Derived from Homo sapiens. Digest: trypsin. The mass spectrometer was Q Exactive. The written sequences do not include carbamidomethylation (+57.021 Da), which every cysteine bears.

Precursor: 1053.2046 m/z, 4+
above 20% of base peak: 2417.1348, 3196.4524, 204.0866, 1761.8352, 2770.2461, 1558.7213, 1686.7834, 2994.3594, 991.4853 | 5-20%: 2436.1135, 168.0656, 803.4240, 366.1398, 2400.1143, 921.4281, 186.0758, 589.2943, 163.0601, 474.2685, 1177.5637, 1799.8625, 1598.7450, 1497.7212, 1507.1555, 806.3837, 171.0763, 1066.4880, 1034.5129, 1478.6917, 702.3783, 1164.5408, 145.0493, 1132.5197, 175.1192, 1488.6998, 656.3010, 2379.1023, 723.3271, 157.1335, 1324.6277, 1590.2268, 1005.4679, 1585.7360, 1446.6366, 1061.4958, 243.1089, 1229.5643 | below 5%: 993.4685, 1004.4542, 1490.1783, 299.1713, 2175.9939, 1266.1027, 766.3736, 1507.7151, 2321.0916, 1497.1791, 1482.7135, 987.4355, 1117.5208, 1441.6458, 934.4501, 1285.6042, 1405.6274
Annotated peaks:
  3196.4524 Y1
  204.0866 oxonium HexNAc
  991.4853 y9
  168.0656 oxonium HexNAc-2H2O
  803.4240 y7
  366.1398 oxonium HexHexNAc
  186.0758 oxonium HexNAc-H2O
  589.2943 y5
  474.2685 y4
  1177.5637 y10
  1598.7450 Y1²⁺
  702.3783 y6
  1132.5197 b10
  175.1192 y1
  157.1335 a2
  1324.6277 y11
  243.1089 int NQ
  1004.4542 b9
  299.1713 b3
  2175.9939 y19
  1497.1791 Y0²⁺
  1482.7135 y13
  987.4355 b9-NH3
  934.4501 y8
Peptide call: AINQGNYGWQAGN[+1216.4229]HSAFWGMTLDEGIR [strong, 90%]
Chemical formula: C178H265N41O75S; Matched intensity: 43%; Bonds covered: 14 of 26; Protein's organism: Homo sapiens; Precursor neutral mass: 4208.789 Da